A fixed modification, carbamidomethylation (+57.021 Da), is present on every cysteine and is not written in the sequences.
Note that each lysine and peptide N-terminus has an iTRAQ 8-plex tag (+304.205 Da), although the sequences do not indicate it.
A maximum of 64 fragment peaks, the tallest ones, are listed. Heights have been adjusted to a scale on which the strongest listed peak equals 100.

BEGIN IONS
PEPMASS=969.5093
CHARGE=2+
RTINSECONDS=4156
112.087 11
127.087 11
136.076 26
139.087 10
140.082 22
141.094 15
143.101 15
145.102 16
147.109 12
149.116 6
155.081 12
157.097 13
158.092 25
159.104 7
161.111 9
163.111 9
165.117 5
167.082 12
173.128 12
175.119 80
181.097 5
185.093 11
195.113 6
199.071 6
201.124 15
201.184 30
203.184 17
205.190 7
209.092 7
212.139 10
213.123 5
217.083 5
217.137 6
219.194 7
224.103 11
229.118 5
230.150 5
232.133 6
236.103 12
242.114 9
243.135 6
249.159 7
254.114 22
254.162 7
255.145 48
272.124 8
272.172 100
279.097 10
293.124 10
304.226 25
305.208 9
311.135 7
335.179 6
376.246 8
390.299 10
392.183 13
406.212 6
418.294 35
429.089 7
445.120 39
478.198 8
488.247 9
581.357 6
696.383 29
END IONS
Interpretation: LYDLAGPSSLESEPR [90%]
Modified residues: only the fixed ones; Chemical formula: C78[13C]7H136N21[15N]O29; Calculated monoisotopic mass: 1937.0049 Da; Share of listed intensity explained: 48%; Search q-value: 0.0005; Neutral mass: 1937.004 Da
Interpreted peaks: 112.087 is imm. R-NH3 | 136.076 is imm. Y | 158.092 is y1-NH3 | 175.119 is y1 | 224.103 is internal GPS-H2O | 242.114 is internal GPS | 254.114 is internal PSS-H2O | 254.162 is y2-H2O | 255.145 is y2-NH3 | 272.124 is internal PSS | 272.172 is y2 | 305.208 is intact tag | 390.299 is a1 | 392.183 is internal YDL | 418.294 is b1 | 488.247 is y4 | 581.357 is b2 | 696.383 is b3

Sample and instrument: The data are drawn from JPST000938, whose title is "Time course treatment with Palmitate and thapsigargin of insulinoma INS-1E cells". The sample was sourced from Rattus rattus. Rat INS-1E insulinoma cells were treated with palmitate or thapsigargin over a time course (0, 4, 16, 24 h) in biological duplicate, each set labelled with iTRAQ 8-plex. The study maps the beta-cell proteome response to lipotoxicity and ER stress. Experimental condition: material: INS-1E insulinoma cells; strain: INS-1E. The peptides come from proteins digested with trypsin. The mass spectrometer used was LTQ Orbitrap Velos, with HCD as the fragmentation method.